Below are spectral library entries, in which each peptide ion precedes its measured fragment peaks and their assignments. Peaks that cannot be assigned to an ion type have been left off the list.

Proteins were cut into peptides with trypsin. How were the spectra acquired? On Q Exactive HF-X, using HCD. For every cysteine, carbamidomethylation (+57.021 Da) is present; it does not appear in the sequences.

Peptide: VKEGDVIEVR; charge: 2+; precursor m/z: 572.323
- m/z 84.081 intensidad 230 [imm. K-NH3]
- m/z 86.097 intensidad 224 [imm. L/I]
- m/z 102.055 intensidad 71 [imm. E]
- m/z 175.119 intensidad 262 [y1]
- m/z 228.171 intensidad 261 [b2]
- m/z 274.187 intensidad 248 [y2]
- m/z 357.213 intensidad 157 [b3]
- m/z 514.277 intensidad 88 [y9-NH3²⁺]
- m/z 516.313 intensidad 92 [y4]
- m/z 522.788 intensidad 537 [y9²⁺]
- m/z 529.261 intensidad 58 [b5]
- m/z 615.382 intensidad 173 [y5]
- m/z 787.431 intensidad 366 [y7]
- m/z 916.472 intensidad 1000 [y8]
Chance of being right: 0.99

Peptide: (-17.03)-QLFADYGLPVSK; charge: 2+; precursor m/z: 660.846
- m/z 101.071 intensidad 20 [imm. Q]
- m/z 120.081 intensidad 1000 [imm. F]
- m/z 129.102 intensidad 102 [y1-H2O]
- m/z 130.086 intensidad 34 [y1-NH3]
- m/z 136.076 intensidad 135 [imm. Y]
- m/z 143.118 intensidad 17 [internal-GL-CO]
- m/z 147.113 intensidad 79 [y1]
- m/z 171.113 intensidad 21 [internal-GL]
- m/z 187.071 intensidad 29 [internal-AD]
- m/z 187.107 intensidad 22 [internal-VS]
- m/z 191.118 intensidad 69 [internal-FA-CO]
- m/z 197.129 intensidad 82 [a2]
- m/z 207.113 intensidad 18 [b2-H2O]
- m/z 216.134 intensidad 35 [y2-H2O]
- m/z 219.113 intensidad 81 [internal-FA]
- m/z 225.123 intensidad 30 [b2]
- m/z 234.145 intensidad 266 [y2]
- m/z 268.166 intensidad 19 [internal-GLP]
- m/z 284.159 intensidad 60 [internal-PVS]
- m/z 333.213 intensidad 22 [y3]
- m/z 334.139 intensidad 230 [internal-FAD]
- m/z 336.118 intensidad 38 [internal-DYG]
- m/z 344.197 intensidad 74 [a3]
- m/z 367.234 intensidad 18 [internal-GLPV]
- m/z 372.191 intensidad 333 [b3]
- m/z 407.153 intensidad 42 [internal-ADYG]
- m/z 412.254 intensidad 33 [y4-H2O]
- m/z 430.265 intensidad 631 [y4]
- m/z 443.229 intensidad 95 [b4]
- m/z 543.355 intensidad 45 [y5]
- m/z 558.256 intensidad 146 [b5]
- m/z 600.371 intensidad 230 [y6]
- m/z 721.318 intensidad 27 [b6]
- m/z 763.435 intensidad 189 [y7]
- m/z 878.461 intensidad 171 [y8]
- m/z 949.499 intensidad 84 [y9]
Chance of being right: 0.99

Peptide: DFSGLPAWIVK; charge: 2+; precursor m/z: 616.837
- m/z 86.097 intensidad 588 [imm. L/I]
- m/z 120.081 intensidad 441 [imm. F]
- m/z 129.103 intensidad 338 [y1-H2O]
- m/z 130.087 intensidad 194 [y1-NH3]
- m/z 147.113 intensidad 356 [y1]
- m/z 159.092 intensidad 132 [imm. W]
- m/z 169.097 intensidad 59 [internal-PA]
- m/z 235.108 intensidad 1000 [a2]
- m/z 246.182 intensidad 61 [y2]
- m/z 258.146 intensidad 48 [internal-SGL]
- m/z 263.103 intensidad 239 [b2]
- m/z 332.124 intensidad 54 [b3-H2O]
- m/z 355.176 intensidad 203 [internal-PAW]
- m/z 357.221 intensidad 53 [y6²⁺]
- m/z 359.266 intensidad 56 [y3]
- m/z 389.145 intensidad 164 [b4-H2O]
- m/z 407.155 intensidad 63 [b4]
- m/z 468.262 intensidad 175 [internal-LPAW]
- m/z 567.331 intensidad 80 [internal-PAWIV]
- m/z 713.436 intensidad 517 [y6]
- m/z 883.543 intensidad 84 [y8]
- m/z 970.575 intensidad 194 [y9]
Chance of being right: 0.99

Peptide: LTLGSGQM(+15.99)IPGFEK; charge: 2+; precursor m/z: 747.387
- m/z 120.081 intensidad 171 [imm. F]
- m/z 129.103 intensidad 179 [y1-H2O]
- m/z 130.087 intensidad 90 [y1-NH3]
- m/z 143.118 intensidad 56 [internal-LG-CO]
- m/z 147.113 intensidad 172 [y1]
- m/z 155.082 intensidad 42 [internal-PG]
- m/z 171.113 intensidad 181 [internal-LG]
- m/z 187.144 intensidad 335 [a2]
- m/z 197.129 intensidad 218 [b2-H2O]
- m/z 215.139 intensidad 325 [b2]
- m/z 258.145 intensidad 100 [y2-H2O]
- m/z 272.161 intensidad 79 [internal-TLG]
- m/z 276.156 intensidad 93 [y2]
- m/z 310.213 intensidad 116 [b3-H2O]
- m/z 333.124 intensidad 45 [internal-GQM(+15.99)]
- m/z 431.192 intensidad 93 [internal-PGFE]
- m/z 480.247 intensidad 68 [y4]
- m/z 559.289 intensidad 62 [y5-H2O]
- m/z 577.299 intensidad 1000 [y5]
- m/z 640.322 intensidad 66 [y12²⁺]
- m/z 690.386 intensidad 96 [y6]
- m/z 837.415 intensidad 73 [y7]
- m/z 1022.500 intensidad 97 [y9]
- m/z 1102.558 intensidad 79 [y11-CH4SO]
- m/z 1109.532 intensidad 58 [y10]
- m/z 1166.553 intensidad 178 [y11]
- m/z 1279.636 intensidad 60 [y12]
Chance of being right: 0.99

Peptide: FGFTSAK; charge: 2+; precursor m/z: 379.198
- m/z 74.061 intensidad 12 [imm. T]
- m/z 84.081 intensidad 42 [imm. K-NH3]
- m/z 120.081 intensidad 1000 [imm. F]
- m/z 129.102 intensidad 73 [y1-H2O]
- m/z 130.086 intensidad 42 [y1-NH3]
- m/z 147.113 intensidad 79 [y1]
- m/z 177.102 intensidad 96 [a2]
- m/z 200.139 intensidad 12 [y2-H2O]
- m/z 205.097 intensidad 72 [b2]
- m/z 218.150 intensidad 44 [y2]
- m/z 305.182 intensidad 43 [y3]
- m/z 406.228 intensidad 42 [y4]
- m/z 553.298 intensidad 31 [y5]
- m/z 610.319 intensidad 95 [y6]
Chance of being right: 0.99